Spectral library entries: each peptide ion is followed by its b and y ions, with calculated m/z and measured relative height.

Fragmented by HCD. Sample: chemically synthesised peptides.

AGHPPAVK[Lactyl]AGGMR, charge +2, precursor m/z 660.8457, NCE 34
129.066 (5) b2, 175.119 (47) y1, 266.125 (500) b3, 363.178 (37) b4, 363.181 (37) y3,
395.716 (10) y7(2+), 420.202 (21) y4, 479.759 (180) b10(2+), 479.761 (180) y9(2+), 491.239 (46) y5,
528.287 (758) y10(2+), 531.267 (12) b6, 596.816 (38) y11(2+), 625.327 (4) y12(2+), 630.336 (6) b7,
691.356 (68) y6, 790.424 (49) y7, 830.452 (6) b8, 861.461 (82) y8, 901.489 (7) b9,
958.510 (440) b10, 958.514 (440) y9, 1015.532 (17) b11, 1055.567 (999) y10, 1146.572 (5) b12

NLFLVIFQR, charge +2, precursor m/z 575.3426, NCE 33
175.119 (223) y1, 228.134 (420) b2, 303.178 (58) y2, 375.203 (488) b3, 450.246 (192) y3,
488.287 (43) b4, 563.330 (351) y4, 662.398 (659) y5, 775.482 (778) y6, 922.551 (999) y7

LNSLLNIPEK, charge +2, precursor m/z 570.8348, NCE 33
147.113 (214) y1, 228.134 (582) b2, 276.155 (48) y2, 315.166 (189) b3, 373.208 (999) y3,
413.755 (12) y7(2+), 428.250 (425) b4, 486.292 (121) y4, 541.334 (84) b5, 600.335 (190) y5,
655.377 (57) b6, 713.419 (410) y6, 826.503 (145) y7, 913.535 (235) y8, 994.557 (181) b9,
1027.578 (145) y9

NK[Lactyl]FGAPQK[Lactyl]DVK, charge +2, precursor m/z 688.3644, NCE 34
147.113 (67) y1, 246.181 (87) y2, 315.166 (999) b2, 361.208 (51) y3, 393.721 (32) y6(2+),
429.240 (16) y7(2+), 462.235 (160) b3, 519.256 (34) b4, 561.324 (170) y4, 590.293 (24) b5,
689.383 (43) y5, 786.436 (839) y6, 857.473 (136) y7, 914.494 (673) y8, 1061.563 (846) y9

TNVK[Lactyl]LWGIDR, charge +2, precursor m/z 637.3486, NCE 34
175.119 (346) y1, 216.098 (921) b2, 290.146 (82) y2, 315.166 (232) b3, 403.230 (38) y3,
460.251 (411) y4, 480.269 (16) y7(2+), 515.282 (110) b4, 529.803 (28) y8(2+), 628.366 (45) b5,
646.331 (867) y5, 759.415 (990) y6, 814.446 (12) b6, 959.531 (999) y7, 1058.599 (428) y8,
1172.642 (19) y9

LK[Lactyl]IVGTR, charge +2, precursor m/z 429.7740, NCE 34
175.119 (186) y1, 276.167 (14) y2, 314.207 (236) b2, 333.188 (146) y3, 373.232 (17) y6(2+),
427.292 (25) b3, 432.257 (417) y4, 545.341 (999) y5, 745.457 (361) y6

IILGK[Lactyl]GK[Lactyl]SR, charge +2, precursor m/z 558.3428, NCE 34
175.119 (96) y1, 227.175 (351) b2, 262.151 (30) y2, 340.259 (16) b3, 360.206 (60) y5(2+),
388.717 (26) y6(2+), 445.259 (99) y7(2+), 462.267 (21) y3, 519.289 (298) y4, 719.405 (118) y5,
776.426 (695) y6, 889.510 (999) y7, 1002.594 (91) y8

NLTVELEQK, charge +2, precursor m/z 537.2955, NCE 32
147.113 (365) y1, 228.134 (353) b2, 259.153 (19) y4(2+), 275.171 (248) y2, 329.182 (217) b3,
404.214 (173) y3, 517.298 (235) y4, 557.293 (3) b5, 646.341 (329) y5, 745.409 (322) y6,
846.457 (999) y7, 927.478 (6) b8

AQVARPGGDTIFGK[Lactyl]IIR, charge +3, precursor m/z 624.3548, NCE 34
175.119 (167) y1, 200.103 (440) b2, 288.203 (59) y2, 299.171 (63) b3, 301.205 (13) y4(2+),
401.287 (109) y3, 403.250 (64) y6(2+), 477.244 (34) b10(2+), 526.310 (56) b5, 533.786 (8) b11(2+),
601.403 (87) y4, 624.851 (9) y11(2+), 658.425 (558) y5, 673.377 (32) y12(2+), 751.428 (37) y13(2+),
786.946 (419) y14(2+), 805.493 (897) y6, 836.481 (999) y15(2+), 852.432 (202) b9, 900.510 (34) y16(2+),
918.577 (94) y7, 953.480 (320) b10, 1019.625 (78) y8, 1066.564 (125) b11, 1134.652 (6) y9,
1191.673 (9) y10, 1213.632 (11) b12, 1248.695 (19) y11, 1345.747 (105) y12

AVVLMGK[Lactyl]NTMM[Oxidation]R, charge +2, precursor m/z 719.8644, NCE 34
171.113 (798) b2, 175.119 (361) y1, 270.181 (999) b3, 322.154 (59) y2, 383.265 (193) b4,
434.704 (30) y6(2+), 453.195 (39) y3, 528.735 (50) y8(2+), 554.242 (89) y4, 668.285 (207) y5,
868.402 (98) y6, 925.423 (851) y7, 1056.464 (580) y8, 1169.548 (294) y9, 1268.616 (111) y10